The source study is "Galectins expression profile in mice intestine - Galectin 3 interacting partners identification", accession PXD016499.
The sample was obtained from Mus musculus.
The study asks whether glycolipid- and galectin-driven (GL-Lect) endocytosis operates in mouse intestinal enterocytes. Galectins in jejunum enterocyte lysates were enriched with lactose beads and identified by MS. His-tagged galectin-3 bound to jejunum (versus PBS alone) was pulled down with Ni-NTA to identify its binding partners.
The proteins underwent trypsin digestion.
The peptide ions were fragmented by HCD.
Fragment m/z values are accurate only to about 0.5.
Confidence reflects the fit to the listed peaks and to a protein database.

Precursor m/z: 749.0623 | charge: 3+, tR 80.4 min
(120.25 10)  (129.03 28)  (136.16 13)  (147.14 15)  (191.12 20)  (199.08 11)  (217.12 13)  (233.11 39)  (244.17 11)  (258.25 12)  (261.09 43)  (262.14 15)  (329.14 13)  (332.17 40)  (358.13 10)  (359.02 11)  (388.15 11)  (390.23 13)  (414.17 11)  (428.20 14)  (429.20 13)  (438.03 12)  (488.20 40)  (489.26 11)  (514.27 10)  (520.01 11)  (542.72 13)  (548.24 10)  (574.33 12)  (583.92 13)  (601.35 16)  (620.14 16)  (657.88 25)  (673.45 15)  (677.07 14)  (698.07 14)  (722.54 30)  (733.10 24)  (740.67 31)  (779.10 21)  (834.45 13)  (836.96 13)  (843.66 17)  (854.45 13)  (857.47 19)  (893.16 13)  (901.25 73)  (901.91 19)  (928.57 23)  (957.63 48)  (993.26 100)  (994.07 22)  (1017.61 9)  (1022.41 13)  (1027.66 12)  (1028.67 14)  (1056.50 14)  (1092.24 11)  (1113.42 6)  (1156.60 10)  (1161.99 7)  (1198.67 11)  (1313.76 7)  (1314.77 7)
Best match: LFALDELESAEVAGAKIPESR (0.99)
Modifications: none
Formula: C99H161N25O34
Matched intensity: 50%
Cleavages seen: 14 of 20
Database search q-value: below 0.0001
Protein's organism: Mus musculus
Residues whose order the peaks leave open: L1-F2, S9-A10, G14-K16, P18-E19, S20-R21
Marked peaks:
262.14	y_2+ +SR
488.20	y_4+ +PE
601.35	y_5+ +I
857.47	y_8+ +GAK
928.57	y_9+ +A
514.27	y_10++ +V
1156.60	y_11+ +E
1314.77	y_13+ +SA
657.88	y_13++
722.54	y_14++ +E
779.10	y_15++ +L
843.66	y_16++ +E
901.25	y_17++ +D
957.63	y_18++ +L
993.26	y_19++ +A
261.09	b_2+ +LF
332.17	b_3+ +A
834.45	y_16-H2O++
233.11	a_2+
489.26	y_4+ isotope